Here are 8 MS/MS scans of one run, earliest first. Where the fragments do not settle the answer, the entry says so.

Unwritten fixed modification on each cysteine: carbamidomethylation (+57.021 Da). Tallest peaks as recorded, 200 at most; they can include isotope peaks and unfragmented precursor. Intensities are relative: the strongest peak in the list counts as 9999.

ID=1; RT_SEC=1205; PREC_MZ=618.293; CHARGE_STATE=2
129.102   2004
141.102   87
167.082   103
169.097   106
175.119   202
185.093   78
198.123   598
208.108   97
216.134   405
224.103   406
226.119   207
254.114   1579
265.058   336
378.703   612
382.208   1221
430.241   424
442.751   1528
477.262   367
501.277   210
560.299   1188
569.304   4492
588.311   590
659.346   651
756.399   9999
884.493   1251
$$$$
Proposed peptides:
- S[+79.9663]PSKPASAPASR [85%]
- SPS[+79.9663]KPASAPASR [10%]
Same sequence; the site is what is uncertain.
PTMs: phosphorylation on S1
Chemical formula: C48H83N16O20P
Intensity explained: 86%
Bonds covered: 8 of 11
Protein match: Microtubule-associated protein 4 (MAP4, P27816)
Residues: 787-798
Order taken from the database: S1-P2, P9-S11
Peak labels (first sequence):
internal-PA-CO 141.10
b2-H3PO4 167.08
internal-PA 169.10
y1 175.12
internal-PS 185.09
internal-SK-H2O 198.12
internal-SK 216.13
b3-H3PO4 254.11
b2 265.06
y8(2+) 378.70
b4-H3PO4 382.21
y4 430.24
y9(2+) 442.75
y10-H2O(2+) 477.26
y5 501.28
prec-H3PO4(2+) 569.30
y6 588.31
y7 659.35
y8 756.40
y9 884.49

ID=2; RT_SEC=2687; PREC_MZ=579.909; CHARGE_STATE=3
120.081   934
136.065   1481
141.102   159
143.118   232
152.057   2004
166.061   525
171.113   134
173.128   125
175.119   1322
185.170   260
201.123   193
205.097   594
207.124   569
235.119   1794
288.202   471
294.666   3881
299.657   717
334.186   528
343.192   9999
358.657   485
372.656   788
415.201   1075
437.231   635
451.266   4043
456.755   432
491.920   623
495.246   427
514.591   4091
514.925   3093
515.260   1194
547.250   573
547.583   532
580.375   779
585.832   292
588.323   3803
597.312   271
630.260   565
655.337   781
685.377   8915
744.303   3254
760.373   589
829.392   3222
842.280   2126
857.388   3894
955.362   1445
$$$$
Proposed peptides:
- S[+79.9663]Y[+79.9663]GSRN[+0.9840]GGIPHYLR [70%]
Peak labels:
internal-GI-CO 143.12
internal-GI 171.11
y1 175.12
internal-PH-CO 207.12
internal-PH 235.12
y2 288.20
y4(2+) 294.67
y5(2+) 343.19
y3 451.27
y8(2+) 456.76
prec-H3PO4(3+) 547.25
prec-H3PO4(3+) iso1 547.58
y4 588.32
y12-H2O(2+) 655.34
y5 685.38
b8-H3PO4 842.28
b9-H3PO4 955.36

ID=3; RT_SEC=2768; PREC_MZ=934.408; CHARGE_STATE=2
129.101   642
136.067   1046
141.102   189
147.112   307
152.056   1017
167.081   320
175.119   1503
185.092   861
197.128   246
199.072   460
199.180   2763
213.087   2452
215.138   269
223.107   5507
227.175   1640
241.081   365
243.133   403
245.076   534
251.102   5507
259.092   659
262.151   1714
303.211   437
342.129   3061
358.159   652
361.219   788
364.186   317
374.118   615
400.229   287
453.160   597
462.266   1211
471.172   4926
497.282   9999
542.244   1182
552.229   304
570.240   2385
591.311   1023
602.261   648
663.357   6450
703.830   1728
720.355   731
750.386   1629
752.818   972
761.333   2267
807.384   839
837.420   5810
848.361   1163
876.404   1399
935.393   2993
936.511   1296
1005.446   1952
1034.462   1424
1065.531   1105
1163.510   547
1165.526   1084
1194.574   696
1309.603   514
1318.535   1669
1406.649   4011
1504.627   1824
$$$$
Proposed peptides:
- SYIPDEEVSSPS[+79.9663]PPQR [99%]
PTMs: phosphorylation on S12
Chemical formula: C77H119N20O32P
Intensity explained: 71%
Bonds covered: 9 of 15
Protein match: Insulin-like growth factor 2 mRNA-binding protein 2 (IGF2BP2, Q9Y6M1)
Residues: 153-168
Order taken from the database: S1-Y2, P4-E6, V8-S9, P11-S12, P14-Q15
Peak labels:
internal-SP-H2O 167.08
y1 175.12
internal-SP 185.09
internal-PD 213.09
a2 223.11
internal-EE-H2O 241.08
internal-DE 245.08
b2 251.10
internal-EE 259.09
internal-PDE 342.13
internal-EEV 358.16
b3 364.19
internal-DEE 374.12
y3 400.23
internal-PDEE 471.17
y4 497.28
internal-PDEEV 570.24
y6-H3PO4 663.36
y13-H3PO4(2+) 703.83
y7-H3PO4 750.39
y13(2+) 752.82
y6 761.33
y8-H3PO4 837.42
y7 848.36
y9 1034.46
y10-H3PO4 1065.53
y10 1163.51
y11-H3PO4 1194.57
y12-H3PO4 1309.60
y13-H3PO4 1406.65
y13 1504.63

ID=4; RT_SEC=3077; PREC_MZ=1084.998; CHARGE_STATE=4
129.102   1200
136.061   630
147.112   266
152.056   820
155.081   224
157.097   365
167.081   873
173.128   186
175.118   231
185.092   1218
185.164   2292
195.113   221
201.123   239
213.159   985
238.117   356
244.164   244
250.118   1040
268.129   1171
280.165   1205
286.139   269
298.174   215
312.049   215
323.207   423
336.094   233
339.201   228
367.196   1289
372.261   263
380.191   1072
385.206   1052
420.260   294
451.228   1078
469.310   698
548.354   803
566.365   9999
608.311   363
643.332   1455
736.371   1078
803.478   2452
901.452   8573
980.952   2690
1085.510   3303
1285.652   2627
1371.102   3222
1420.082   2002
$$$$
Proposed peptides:
- VLPSISLS[+79.9663]PGPQPPKS[+79.9663]PGPHSEEEDEAEPSTVPGT[+79.9663]PPPKK [20%]
- VLPS[+79.9663]ISLS[+79.9663]PGPQPPKSPGPHSEEEDEAEPSTVPGT[+79.9663]PPPKK [5%]
- VLPS[+79.9663]ISLSPGPQPPKS[+79.9663]PGPHSEEEDEAEPSTVPGT[+79.9663]PPPKK [5%]
- VLPSIS[+79.9663]LS[+79.9663]PGPQPPKSPGPHSEEEDEAEPSTVPGT[+79.9663]PPPKK [5%]
Same sequence; the site is what is uncertain.
Peak labels (first sequence):
y1-H2O 129.10
y1 147.11
internal-PG 155.08
internal-PS-CO 157.10
internal-PS-H2O 167.08
internal-SI-CO 173.13
internal-PS 185.09
a2 185.16
internal-PP 195.11
internal-SI 201.12
b2 213.16
internal-PST-H2O 268.13
internal-LPS-H2O 280.17
internal-PST 286.14
internal-LPS 298.17
internal-PPK 323.21
internal-PGT[+79.9663] 336.09
y3 372.26
internal-PGPQ 380.19
internal-PSIS 385.21
internal-PPPK 420.26
y8(2+) 451.23
y4 469.31
y5 566.37
y12(2+) 643.33
y8-H3PO4 803.48
y8 901.45
y12 1285.65

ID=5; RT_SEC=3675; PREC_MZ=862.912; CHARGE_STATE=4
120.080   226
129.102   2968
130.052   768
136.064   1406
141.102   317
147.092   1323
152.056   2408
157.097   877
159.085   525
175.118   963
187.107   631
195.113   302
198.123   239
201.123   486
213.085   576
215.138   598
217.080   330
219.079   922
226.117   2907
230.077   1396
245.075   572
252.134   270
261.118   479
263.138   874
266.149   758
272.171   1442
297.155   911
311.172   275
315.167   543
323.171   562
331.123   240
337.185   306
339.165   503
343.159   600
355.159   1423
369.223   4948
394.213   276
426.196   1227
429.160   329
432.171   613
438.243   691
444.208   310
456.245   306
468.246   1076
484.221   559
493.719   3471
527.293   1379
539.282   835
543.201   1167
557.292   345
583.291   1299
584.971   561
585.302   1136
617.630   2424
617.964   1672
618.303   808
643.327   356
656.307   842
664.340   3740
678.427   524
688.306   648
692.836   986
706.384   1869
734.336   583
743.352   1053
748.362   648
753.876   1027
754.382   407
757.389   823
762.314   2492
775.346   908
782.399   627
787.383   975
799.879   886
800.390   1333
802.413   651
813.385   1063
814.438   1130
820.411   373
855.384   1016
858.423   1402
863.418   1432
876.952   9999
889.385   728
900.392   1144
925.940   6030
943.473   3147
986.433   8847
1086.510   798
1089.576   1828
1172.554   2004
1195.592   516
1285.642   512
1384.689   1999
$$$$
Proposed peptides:
- GVSALEKEEPDSENIPQELLSNLGHPES[+79.9663]PPR [90%]
PTMs: phosphorylation on S28
Chemical formula: C144H231N40O56P
Intensity explained: 47%
Bonds covered: 10 of 30
Protein match: S-phase kinase-associated protein 2 (SKP2, Q13309)
Residues: 37-67
Order taken from the database: G1-V2, S3-A4, L5-E6, K7-E9, P10-I15, P16-Q17, E18-H25, P26-S28
Peak labels:
a2 129.10
b2 157.10
y1 175.12
internal-VS 187.11
internal-PP 195.11
internal-LS 201.12
internal-PD 213.09
internal-SE 217.08
b3-H2O 226.12
y2 272.17
b4-H2O 297.16
b4 315.17
internal-SEN 331.12
internal-PQE 355.16
y3 369.22
internal-EPDS 429.16
y4-H3PO4 438.24
internal-SENI 444.21
internal-IPQE 468.25
b6-H2O 539.28
internal-PDSEN 543.20
b6 557.29
y16(3+) 617.63
y16(3+) iso1 617.96
y16(3+) iso2 618.30
y6-H3PO4 664.34
b14-H2O(2+) 734.34
y6 762.31
b15(2+) 799.88
y14(2+) 813.39
y16-H3PO4(2+) 876.95
y16(2+) 925.94
b9 943.47

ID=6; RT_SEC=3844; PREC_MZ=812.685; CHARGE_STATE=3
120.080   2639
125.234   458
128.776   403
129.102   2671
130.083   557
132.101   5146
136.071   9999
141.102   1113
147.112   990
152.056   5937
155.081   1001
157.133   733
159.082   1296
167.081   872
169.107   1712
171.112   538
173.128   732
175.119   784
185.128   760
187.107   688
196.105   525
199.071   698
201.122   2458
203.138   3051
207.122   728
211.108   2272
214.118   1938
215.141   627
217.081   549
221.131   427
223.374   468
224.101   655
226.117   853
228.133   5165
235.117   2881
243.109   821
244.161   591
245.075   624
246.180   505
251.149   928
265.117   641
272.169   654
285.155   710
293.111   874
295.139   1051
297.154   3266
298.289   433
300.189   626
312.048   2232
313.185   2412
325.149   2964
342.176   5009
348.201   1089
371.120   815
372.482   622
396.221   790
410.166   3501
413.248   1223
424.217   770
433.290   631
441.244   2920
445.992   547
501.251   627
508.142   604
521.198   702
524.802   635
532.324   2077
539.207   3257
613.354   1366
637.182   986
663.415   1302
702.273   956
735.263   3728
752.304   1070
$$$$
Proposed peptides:
- VQGGVPAGS[+79.9663]DEYEDECPHLIAL [50%]
- VQGGVPAGSDEY[+79.9663]EDECPHLIAL [40%]
Same sequence; the site is what is uncertain.
Protein match: Serine/threonine-protein kinase RIO2 (RIOK2, Q9BVS4)
Residues: 434-455
Peak labels (first sequence):
y1 132.10
y2-H2O 185.13
y2 203.14
b2-NH3 211.11
internal-GGV 214.12
internal-PAG 226.12
b2 228.13
internal-QGG 243.11
b3 285.16
b4-NH3 325.15
b4 342.18
internal-PHL 348.20
a5 413.25
b5-NH3 424.22
b5 441.24
internal-PAGS[+79.9663]D 508.14
internal-PHLIA 532.32
internal-PAGS[+79.9663]DE 637.18
y6 663.42

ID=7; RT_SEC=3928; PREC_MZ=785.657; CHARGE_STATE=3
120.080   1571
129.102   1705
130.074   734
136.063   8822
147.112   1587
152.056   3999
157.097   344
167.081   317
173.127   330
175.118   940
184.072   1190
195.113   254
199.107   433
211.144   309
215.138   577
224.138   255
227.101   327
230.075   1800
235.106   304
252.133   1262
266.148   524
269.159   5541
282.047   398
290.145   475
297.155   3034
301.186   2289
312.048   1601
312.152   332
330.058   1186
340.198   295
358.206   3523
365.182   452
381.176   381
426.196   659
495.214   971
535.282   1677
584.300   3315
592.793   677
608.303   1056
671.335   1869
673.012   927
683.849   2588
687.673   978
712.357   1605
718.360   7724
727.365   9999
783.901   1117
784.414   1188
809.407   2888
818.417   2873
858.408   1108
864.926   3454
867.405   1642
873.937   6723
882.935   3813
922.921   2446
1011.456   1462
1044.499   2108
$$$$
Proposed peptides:
- NS[+79.9663]LES[+79.9663]ISS[+79.9663]IDRELSPEGPGK [90%]
- NS[+79.9663]LES[+79.9663]IS[+79.9663]SIDRELSPEGPGK [10%]
Same sequence; the site is what is uncertain.
PTMs: phosphorylation on S2, phosphorylation on S5 and phosphorylation on S8
Chemical formula: C88H150N25O44P3
Intensity explained: 34%
Bonds covered: 8 of 19
Protein match: Protein scribble homolog (SCRIB, Q14160)
Residues: 1219-1238
Order taken from the database: N1-S2, L3-I9, R11-L13, P15-E16, P18-G19
Peak labels (first sequence):
y1-H2O 129.10
y1 147.11
b2-H3PO4 184.07
b2 282.05
b3-H3PO4 297.16
y3 301.19
y4-H2O 340.20
y4 358.21
internal-PEGP 381.18
b4-H3PO4 426.20
y10(2+) 535.28
y6 584.30
y11(2+) 592.79
y7 671.34
y13-H3PO4(2+) 683.85
y14-H3PO4(2+) 727.37
y15-H3PO4(2+) 783.90
y16-H3PO4(2+) 867.41

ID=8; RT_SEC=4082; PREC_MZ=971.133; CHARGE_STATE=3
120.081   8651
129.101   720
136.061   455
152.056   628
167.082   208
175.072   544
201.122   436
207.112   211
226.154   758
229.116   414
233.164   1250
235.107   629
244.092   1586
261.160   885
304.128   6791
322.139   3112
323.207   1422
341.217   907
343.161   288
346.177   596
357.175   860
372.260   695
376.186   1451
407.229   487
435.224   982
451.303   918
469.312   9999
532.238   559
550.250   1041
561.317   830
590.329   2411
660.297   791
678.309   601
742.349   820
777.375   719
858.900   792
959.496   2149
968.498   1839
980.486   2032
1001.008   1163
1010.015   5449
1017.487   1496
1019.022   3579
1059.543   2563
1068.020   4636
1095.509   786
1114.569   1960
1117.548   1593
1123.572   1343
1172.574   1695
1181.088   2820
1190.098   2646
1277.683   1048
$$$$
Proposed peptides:
- SSFLDQVTGFLGEHGQLDGLSSS[+79.9663]PPKK [65%]
- SSFLDQVTGFLGEHGQLDGLS[+79.9663]SSPPKK [15%]
- SSFLDQVTGFLGEHGQLDGLSS[+79.9663]SPPKK [10%]
Same sequence; the site is what is uncertain.
Protein match: UBX domain-containing protein 7 (UBXN7, O94888)
Residues: 248-274
Peak labels (first sequence):
Imm-F 120.08
y1-H2O 129.10
b2 175.07
internal-VT 201.12
internal-SF-CO 207.11
internal-PK 226.15
internal-LD 229.12
internal-FL-CO 233.16
internal-SF 235.11
internal-DQ 244.09
internal-FL 261.16
b3-H2O 304.13
b3 322.14
internal-PPK 323.21
internal-DQV 343.16
internal-LDQ 357.18
y3 372.26
internal-FLD 376.19
a4 407.23
b4 435.22
y4-H2O 451.30
y4 469.31
b5-H2O 532.24
b5 550.25
b6-H2O 660.30
b6 678.31
b7 777.38
y16(2+) 858.90
y19-H3PO4(2+) 968.50
y9 980.49
y19(2+) 1017.49
y20-H3PO4(2+) 1019.02
y20(2+) 1068.02
y10 1095.51
y21(2+) 1117.55
y22-H2O(2+) 1172.57
y23-H3PO4(2+) 1190.10

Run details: The biological material was derived from Homo sapiens. Recorded for this sample: material: cancer cell line. The peptides come from proteins digested with trypsin. Note that the instrument was Q Exactive Plus.